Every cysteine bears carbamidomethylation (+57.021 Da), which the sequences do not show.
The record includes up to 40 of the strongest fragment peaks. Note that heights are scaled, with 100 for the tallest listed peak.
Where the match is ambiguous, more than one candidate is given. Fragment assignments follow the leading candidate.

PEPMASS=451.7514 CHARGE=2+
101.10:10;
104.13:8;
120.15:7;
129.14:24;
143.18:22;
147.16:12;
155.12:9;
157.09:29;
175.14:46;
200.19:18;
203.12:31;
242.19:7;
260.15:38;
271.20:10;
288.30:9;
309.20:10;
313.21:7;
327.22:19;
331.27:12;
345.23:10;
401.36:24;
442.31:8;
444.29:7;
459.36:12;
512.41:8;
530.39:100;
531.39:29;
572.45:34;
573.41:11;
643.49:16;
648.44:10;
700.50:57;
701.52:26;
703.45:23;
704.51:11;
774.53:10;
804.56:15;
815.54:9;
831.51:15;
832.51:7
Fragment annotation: 288.30 is y(2); 401.36 is y(3); 530.39 is y(4); 643.49 is y(5); 700.50 is y(6); 815.54 is y(7); 203.12 is b(2); 260.15 is b(3); 157.09 is y(1)-H2O; 271.20 is y(2)-NH3; 512.41 is y(4)-H2O; 313.21 is y(5)-H2O^2; 242.19 is b(3)-H2O; 345.23 is a(4); 175.14 is y(1) or a(2); 531.39 is y(4) M+1; 701.52 is y(6) M+1
Peptide call: SDGIEIIR (firm)
Chemical formula: C38H67N11O14; Mass error: +1.5 ppm; Share of listed intensity explained: 59%; Cleavages seen: 6 of 7; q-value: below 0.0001; From protein: Translation initiation factor 2 subunit alpha (Nmar_0077, A9A116); Location: 188-195; Species: Nitrosopumilus maritimus; Observed mass: 901.488 Da; Order taken from the database: I7-R8

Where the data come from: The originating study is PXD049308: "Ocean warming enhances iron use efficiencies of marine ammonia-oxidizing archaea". The biological source of the sample is Nitrosopumilus maritimus SCM1. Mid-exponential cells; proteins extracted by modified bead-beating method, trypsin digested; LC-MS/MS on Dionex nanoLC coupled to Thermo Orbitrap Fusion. Experimental condition: strain: SCM1; material: whole cells; medium: trace metal clean medium with 1 mM ammonia. Peptides were generated by digestion with trypsin. Run on Orbitrap Fusion. Fragments were measured at unit resolution, so match them within 0.5 m/z.